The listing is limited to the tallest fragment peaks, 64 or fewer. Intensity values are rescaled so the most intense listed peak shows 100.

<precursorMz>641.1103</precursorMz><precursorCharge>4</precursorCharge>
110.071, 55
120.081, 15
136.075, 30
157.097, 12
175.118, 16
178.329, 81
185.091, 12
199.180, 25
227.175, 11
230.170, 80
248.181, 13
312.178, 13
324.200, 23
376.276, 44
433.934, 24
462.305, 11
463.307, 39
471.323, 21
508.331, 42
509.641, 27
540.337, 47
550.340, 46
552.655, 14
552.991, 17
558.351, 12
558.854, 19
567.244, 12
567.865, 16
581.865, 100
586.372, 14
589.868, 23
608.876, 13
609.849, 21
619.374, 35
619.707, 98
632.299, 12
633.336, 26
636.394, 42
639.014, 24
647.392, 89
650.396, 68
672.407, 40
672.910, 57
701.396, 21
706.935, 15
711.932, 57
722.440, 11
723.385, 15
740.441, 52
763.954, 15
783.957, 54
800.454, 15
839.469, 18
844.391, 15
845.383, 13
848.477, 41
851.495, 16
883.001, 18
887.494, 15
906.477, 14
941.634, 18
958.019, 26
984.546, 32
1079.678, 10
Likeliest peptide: (+229.16)-VLSK(+229.16)EFHLNESGDPSSK(+229.16) [99%]
Mods: a TMT 6/10/11-plex tag on the N-terminus, a TMT 6/10/11-plex tag on K4 and a TMT 6/10/11-plex tag on K17
Monoisotopic mass: 2560.4106 Da
Error: +0.6 ppm
Intensity explained: 40%
Cleavages seen: 10 of 16
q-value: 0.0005
Protein's organism: Homo sapiens
What each peak is: 110.07 is immonium H | 120.08 is immonium F | 230.17 is intact tag | 324.20 is y4^2 | 376.28 is y1 | 433.93 is b7^3 | 463.31 is y2 | 508.33 is b5^2 | 509.64 is b9^3 | 550.34 is y3 | 552.66 is b10^3 | 552.99 is b10^3 isotope | 581.87 is b6^2 | 639.01 is b13^3 | 647.39 is y4 | 650.40 is b7^2 | 706.94 is b8^2 | 763.95 is b9^2 | 906.48 is y7 | 958.02 is b13^2

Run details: In terms of species, the sample is from Homo sapiens. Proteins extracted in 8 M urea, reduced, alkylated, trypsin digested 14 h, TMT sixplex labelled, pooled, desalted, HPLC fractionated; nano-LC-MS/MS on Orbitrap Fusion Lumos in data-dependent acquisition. The peptides result from digestion with trypsin. Mass spectrometer: Orbitrap Fusion Lumos. Fragmentation method: HCD.